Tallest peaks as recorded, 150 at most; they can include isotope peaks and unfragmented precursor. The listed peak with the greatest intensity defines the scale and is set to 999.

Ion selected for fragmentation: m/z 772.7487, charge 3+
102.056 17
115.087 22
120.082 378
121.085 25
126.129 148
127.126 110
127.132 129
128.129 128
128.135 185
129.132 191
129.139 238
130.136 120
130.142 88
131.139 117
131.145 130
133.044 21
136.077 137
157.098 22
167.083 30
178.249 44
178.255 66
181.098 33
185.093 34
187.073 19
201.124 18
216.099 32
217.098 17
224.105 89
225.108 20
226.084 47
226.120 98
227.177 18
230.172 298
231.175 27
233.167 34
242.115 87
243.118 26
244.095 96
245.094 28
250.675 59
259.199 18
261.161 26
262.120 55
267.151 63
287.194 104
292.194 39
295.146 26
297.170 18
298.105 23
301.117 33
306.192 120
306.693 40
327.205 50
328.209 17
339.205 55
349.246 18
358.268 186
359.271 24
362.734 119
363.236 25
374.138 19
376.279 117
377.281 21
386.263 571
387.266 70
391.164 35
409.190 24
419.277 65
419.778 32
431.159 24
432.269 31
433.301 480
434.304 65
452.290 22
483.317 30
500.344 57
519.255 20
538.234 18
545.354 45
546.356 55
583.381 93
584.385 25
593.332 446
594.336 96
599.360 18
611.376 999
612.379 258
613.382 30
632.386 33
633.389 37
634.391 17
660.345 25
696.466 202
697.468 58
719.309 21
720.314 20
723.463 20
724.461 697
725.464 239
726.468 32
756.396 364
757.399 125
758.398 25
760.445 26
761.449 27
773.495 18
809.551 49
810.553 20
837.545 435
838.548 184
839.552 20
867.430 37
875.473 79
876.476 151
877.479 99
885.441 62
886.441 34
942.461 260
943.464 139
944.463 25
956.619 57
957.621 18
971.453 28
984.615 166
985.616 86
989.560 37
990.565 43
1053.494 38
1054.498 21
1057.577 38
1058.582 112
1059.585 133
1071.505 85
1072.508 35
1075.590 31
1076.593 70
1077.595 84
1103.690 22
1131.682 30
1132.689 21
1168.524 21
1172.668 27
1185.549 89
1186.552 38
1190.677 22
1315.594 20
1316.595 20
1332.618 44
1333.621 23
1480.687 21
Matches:
* [TMT6plex]-GVPQILFFNEGEYC[Carbamidomethyl]GK[TMT6plex]: confident, 99%
Molecular formula: C101[13C]8H164N22[15N]2O29S
Error: +9.4 ppm
Matched intensity: 80%
Backbone bonds with an ion: 15 of 15
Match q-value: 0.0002
Protein match: Thioredoxin domain protein (Dhaf_0859, B8FX36)
Protein positions: 73-88
Organism: Desulfitobacterium hafniense
Precursor neutral mass: 2315.224 Da
Fragment annotation: y1 376.279, y2 433.301, y3 593.332, y3²⁺ 297.170, y4 756.396, y5 885.441, y6 942.461, y7 1071.505, y8 1185.549, y9 1332.618, b1 287.194, b2 386.263, b3 483.317, b4 611.376, b5 724.461, b6 837.545, b7 984.615, b8 1131.682, y5-H2O 867.430, y7-H2O 1053.494, y8-NH3 1168.524, y9-NH3 1315.594, a1 259.199, a2 358.268, a4 583.381, a5 696.466, a6 809.551, a7 956.619, a8 1103.690, int EG 187.073, int NE-CO 216.099, int NE-H2O 226.084, int PQ 226.120, int IL 227.177, int LF-CO 233.167, int NE 244.095, int LF 261.161, int FN 262.120, int FF-CO 267.151, int FF 295.146, int NEG 301.117, int PQI 339.205, int FNE 391.164, int FFN 409.190, int PQIL 452.290, int FFNE 538.234, int PQILF 599.360, imm(E) 102.056, imm(F) 120.082, imm(C(cam)) 133.044, imm(Y) 136.077, whole tag 230.172, tag reporter 126.129, tag reporter 127.126, tag reporter 127.132, tag reporter 128.129, tag reporter 128.135, tag reporter 129.132, tag reporter 129.139, tag reporter 130.136, tag reporter 130.142, tag reporter 131.139, tag reporter 131.145, imm(F) 13C 121.085, whole tag 13C 231.175, a2 13C 359.271, y1 13C 377.281, b2 13C 387.266, y2 13C 434.304, a4 13C 584.385, y3 13C 594.336, b4 13C 612.379, b4 13C2 613.382, a5 13C 697.468, b5 13C 725.464, b5 13C2 726.468, y4 13C 757.399, y4 13C2 758.398, a6 13C 810.553, b6 13C 838.548, b6 13C2 839.552, y5 13C 886.441, y6 13C 943.464, y6 13C2 944.463, a7 13C 957.621, b7 13C 985.616, y7-H2O 13C 1054.498, y7 13C 1072.508, b8 13C 1132.689, y8 13C 1186.552, y9-NH3 13C 1316.595, y9 13C 1333.621

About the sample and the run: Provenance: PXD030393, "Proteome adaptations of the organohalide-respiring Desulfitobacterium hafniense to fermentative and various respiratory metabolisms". Derived from Desulfitobacterium hafniense DCB-2. Recorded for this sample: strain: DCB-2; material: cells; extract: OFF-Gel peptide fraction; fraction: 02. The sample was digested using trypsin. The mass spectrometer used was Orbitrap Fusion Lumos, with HCD as the fragmentation method.